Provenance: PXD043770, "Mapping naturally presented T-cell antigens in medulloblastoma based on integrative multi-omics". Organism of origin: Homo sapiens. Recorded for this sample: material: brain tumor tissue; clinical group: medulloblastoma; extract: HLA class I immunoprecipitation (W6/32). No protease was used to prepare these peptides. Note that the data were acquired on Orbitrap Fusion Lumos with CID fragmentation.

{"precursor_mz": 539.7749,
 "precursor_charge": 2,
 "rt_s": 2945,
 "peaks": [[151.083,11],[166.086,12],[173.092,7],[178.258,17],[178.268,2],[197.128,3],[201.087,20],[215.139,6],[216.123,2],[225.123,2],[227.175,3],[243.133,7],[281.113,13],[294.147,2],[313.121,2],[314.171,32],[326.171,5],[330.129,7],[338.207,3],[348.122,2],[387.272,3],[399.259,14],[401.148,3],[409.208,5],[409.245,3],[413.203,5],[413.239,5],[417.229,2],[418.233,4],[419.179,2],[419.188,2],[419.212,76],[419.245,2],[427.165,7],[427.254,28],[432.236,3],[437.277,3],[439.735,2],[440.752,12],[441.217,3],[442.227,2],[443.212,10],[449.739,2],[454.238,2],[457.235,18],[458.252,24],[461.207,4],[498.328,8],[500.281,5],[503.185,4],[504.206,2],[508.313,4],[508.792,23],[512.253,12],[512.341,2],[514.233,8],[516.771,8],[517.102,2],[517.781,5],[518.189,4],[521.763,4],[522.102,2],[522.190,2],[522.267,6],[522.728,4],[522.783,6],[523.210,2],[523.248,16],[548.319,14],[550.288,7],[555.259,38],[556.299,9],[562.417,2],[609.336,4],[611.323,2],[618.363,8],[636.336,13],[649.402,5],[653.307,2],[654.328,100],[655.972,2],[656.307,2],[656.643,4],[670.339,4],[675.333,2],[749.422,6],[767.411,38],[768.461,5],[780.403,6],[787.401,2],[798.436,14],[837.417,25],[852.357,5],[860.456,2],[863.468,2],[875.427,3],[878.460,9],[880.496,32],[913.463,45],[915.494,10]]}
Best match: AEELLNKDF [firm]
Modified residues: none
Molecular formula: C48H75N11O17
Theoretical neutral mass: 1077.5342 Da
Mass error: +0.9 ppm
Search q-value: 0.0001
Source protein: AP2-associated protein kinase 1 (AAK1, Q2M2I8)
Order taken from the database: A1-E2
Fragment ions: 166.086 -> y1, 281.113 -> y2, 409.208 -> y3, 523.248 -> y4, 636.336 -> y5, 749.422 -> y6, 878.460 -> y7, 439.735 -> y7(2+), 201.087 -> b2, 330.129 -> b3, 443.212 -> b4, 556.299 -> b5, 670.339 -> b6, 798.436 -> b7, 913.463 -> b8, 457.235 -> b8(2+), 860.456 -> y7-18, 653.307 -> b6-17, 173.092 -> a2